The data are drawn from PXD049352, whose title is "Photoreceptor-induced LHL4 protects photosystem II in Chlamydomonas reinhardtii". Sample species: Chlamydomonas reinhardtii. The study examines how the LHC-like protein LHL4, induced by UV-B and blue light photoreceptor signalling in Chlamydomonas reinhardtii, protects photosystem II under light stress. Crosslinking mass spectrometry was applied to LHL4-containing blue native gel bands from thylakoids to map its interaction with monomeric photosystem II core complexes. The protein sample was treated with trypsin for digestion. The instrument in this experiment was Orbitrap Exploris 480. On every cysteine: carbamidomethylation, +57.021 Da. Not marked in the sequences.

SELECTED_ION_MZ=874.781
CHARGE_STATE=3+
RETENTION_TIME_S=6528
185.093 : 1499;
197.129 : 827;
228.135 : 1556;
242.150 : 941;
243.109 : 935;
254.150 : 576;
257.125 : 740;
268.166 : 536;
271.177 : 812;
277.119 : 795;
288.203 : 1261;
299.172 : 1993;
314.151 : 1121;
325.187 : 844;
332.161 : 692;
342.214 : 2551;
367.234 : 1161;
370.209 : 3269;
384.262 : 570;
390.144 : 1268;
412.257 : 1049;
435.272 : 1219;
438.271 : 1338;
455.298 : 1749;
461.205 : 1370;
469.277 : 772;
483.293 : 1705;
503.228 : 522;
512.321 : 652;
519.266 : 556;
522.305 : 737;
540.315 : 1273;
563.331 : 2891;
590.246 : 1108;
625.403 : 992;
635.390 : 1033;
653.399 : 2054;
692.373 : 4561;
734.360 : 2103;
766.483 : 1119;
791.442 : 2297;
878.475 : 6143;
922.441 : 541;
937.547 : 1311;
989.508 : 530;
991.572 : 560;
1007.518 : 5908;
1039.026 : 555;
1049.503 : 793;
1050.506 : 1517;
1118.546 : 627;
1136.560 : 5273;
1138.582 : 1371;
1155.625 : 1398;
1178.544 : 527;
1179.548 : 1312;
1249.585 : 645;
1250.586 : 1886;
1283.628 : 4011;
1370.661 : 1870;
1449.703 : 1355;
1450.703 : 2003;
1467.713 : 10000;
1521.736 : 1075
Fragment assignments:
185.09 internal PS
242.15 b3
243.11 internal NGA
271.18 y2-NH3
277.12 internal FE
288.20 y2
299.17 b4
314.15 internal PSF-H2O
332.16 internal PSF
342.21 a5
370.21 b5
390.14 internal NGAM(ox)
435.27 y3
455.30 a6
461.21 internal PSFE
483.29 b6
512.32 a7
522.31 b7-H2O
540.32 b7
563.33 y4
590.25 internal PSFEE
625.40 a8
635.39 b8-H2O
653.40 b8
692.37 y5
734.36 y12^2
766.48 b9
791.44 y6
878.48 y7
937.55 b11
989.51 y8-H2O
1007.52 y8
1118.55 y9-H2O
1136.56 y9
1155.63 b13
1283.63 y10
1370.66 y11
1449.70 y12-H2O
1450.70 y12-H2O+i
1467.71 y12
Proposed peptides:
- AGLGAIGLINGAM(ox)PSFEESVEQFIR: secure, 99%
PTMs: oxidation on M13; Elemental formula: C116H184N30O37S; Calculated mass: 2621.3159 Da; Share of listed intensity explained: 79%; Bonds covered: 19 of 24; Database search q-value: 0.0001; Precursor neutral mass: 2621.321 Da
Another precursor seems to contribute: VQASLAEGASLSDAWSR (2+), giving b2 228.14, y4 519.27, y10 1049.50, y11 1178.54, y12 1249.59